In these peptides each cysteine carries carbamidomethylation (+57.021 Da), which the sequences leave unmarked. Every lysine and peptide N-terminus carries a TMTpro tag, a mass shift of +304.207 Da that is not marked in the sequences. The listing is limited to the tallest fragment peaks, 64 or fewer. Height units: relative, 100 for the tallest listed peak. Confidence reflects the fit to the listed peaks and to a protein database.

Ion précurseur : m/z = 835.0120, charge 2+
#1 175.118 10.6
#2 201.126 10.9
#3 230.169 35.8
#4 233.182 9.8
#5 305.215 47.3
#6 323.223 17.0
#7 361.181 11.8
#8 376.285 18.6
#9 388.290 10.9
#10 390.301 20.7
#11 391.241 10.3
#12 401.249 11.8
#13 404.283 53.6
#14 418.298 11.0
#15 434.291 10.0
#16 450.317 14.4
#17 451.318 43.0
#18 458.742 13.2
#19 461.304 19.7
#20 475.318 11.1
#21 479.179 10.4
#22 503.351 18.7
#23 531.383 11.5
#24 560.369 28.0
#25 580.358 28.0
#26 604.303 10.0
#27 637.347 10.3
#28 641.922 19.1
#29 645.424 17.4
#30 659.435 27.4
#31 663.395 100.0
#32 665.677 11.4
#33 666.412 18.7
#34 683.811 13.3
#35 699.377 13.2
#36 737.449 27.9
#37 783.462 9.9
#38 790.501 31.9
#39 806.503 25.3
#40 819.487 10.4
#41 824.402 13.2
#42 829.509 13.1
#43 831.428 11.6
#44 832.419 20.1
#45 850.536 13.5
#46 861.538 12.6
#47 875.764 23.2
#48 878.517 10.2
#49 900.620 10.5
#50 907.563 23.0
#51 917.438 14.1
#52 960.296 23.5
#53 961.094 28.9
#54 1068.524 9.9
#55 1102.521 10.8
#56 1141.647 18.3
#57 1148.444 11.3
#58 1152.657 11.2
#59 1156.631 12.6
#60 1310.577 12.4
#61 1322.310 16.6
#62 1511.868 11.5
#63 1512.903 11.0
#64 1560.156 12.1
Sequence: VVGVFTVPDK - 0.99
Molecular formula: C66[13C]14H131N13[15N]4O20
Monoisotopic mass: 1668.0107 Da
Error: -0.8 ppm
Explained intensity: 33%
Cleavages seen: 8 of 9
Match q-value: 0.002
Residues the ladder does not order: P8-D9
Fragment assignments: 305.215: intact tag, 376.285: a1, 404.283: b1, 434.291: y1-NH3, 451.318: y1, 503.351: b2, 560.369: b3, 659.435: b4, 663.395: y3, 806.503: b5, 907.563: b6

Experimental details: The sample was taken from Homo sapiens. Protein cleavage by trypsin. Acquired on Orbitrap Astral with HCD.